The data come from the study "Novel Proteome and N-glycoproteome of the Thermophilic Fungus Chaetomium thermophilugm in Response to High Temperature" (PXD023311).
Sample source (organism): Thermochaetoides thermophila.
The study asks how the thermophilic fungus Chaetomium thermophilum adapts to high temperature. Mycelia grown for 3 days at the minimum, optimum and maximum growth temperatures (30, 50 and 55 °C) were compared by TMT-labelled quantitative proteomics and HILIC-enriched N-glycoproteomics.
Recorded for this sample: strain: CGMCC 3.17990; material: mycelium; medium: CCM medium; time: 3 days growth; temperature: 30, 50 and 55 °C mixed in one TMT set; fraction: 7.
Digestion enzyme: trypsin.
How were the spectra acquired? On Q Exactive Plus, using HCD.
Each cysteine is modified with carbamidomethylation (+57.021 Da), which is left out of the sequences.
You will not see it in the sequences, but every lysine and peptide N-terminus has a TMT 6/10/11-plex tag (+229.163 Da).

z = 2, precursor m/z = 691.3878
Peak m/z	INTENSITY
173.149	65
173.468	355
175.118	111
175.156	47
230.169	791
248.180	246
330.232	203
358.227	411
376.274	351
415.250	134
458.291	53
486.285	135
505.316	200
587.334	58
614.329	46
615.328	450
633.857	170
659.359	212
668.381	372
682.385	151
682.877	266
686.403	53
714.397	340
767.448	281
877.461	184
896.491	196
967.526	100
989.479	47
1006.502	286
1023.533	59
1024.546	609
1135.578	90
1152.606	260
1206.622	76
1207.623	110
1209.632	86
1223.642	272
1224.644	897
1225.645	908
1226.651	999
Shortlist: {"QGAEVYQ[Deamidated]K": "secure, 99%"}
Modifications: deamidation on Q7 | Molecular formula: C56[13C]8H102N12[15N]2O19 | Theoretical neutral mass: 1380.7655 Da | Error: -3.2 ppm | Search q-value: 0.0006 | Taxon: Chaetomium thermophilum
Explained peaks: 230.169 = whole tag; 330.232 = a1; 358.227 = b1; 376.274 = y1; 415.250 = b2; 458.291 = a3; 486.285 = b3; 505.316 = y2; 587.334 = a4; 615.328 = b4; 668.381 = y3; 682.385 = precursor-H2O++; 682.877 = precursor-NH3++; 686.403 = a5; 714.397 = b5; 767.448 = y4; 877.461 = b6; 896.491 = y5; 967.526 = y6; 989.479 = b7-NH3; 1006.502 = b7; 1024.546 = y7